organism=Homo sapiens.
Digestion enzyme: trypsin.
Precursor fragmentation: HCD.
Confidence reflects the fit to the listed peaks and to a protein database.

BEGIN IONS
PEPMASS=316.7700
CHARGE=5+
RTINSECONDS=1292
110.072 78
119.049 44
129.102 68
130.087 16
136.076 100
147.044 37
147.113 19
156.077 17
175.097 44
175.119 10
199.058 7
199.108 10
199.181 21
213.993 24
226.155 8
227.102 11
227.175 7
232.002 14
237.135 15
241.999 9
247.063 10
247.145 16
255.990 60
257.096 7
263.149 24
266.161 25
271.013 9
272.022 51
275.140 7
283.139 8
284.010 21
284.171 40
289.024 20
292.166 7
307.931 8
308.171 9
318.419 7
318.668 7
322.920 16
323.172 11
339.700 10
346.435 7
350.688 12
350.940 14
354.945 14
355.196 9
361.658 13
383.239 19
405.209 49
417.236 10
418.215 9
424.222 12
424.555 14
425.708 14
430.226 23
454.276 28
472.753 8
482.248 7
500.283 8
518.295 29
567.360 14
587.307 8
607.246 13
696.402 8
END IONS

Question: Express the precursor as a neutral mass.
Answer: It comes to 1578.814 Da, via (m/z − 1.00728) × 5.

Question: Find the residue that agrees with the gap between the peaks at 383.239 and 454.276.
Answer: It works out to 71.037, which fits alanine (A) (residue mass 71.037).

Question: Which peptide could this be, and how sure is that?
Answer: YKPETQHELAVHK
Reliability: confident, 99%
Next best: none

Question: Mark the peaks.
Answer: 136.076 [imm. Y]; 110.072 [imm. H]; 129.102 [y1-H2O+]; 284.171 [y2+]; 454.276 [y4+]; 266.161 [y2-H2O+]; 430.226 [y11+++]; 383.239 [y3+]; 147.113 [y1+]; 130.087 [y1-NH3+]; 567.360 [y5+]; 417.236 [y7++]; 339.700 [y6-H2O++]; 308.171 [int AVH]; 355.196 [int KPE]; 472.753 [y8-NH3++]; 696.402 [y6+]; 587.307 [y10-H2O++]; 292.166 [b2+]; 275.140 [b2-NH3+]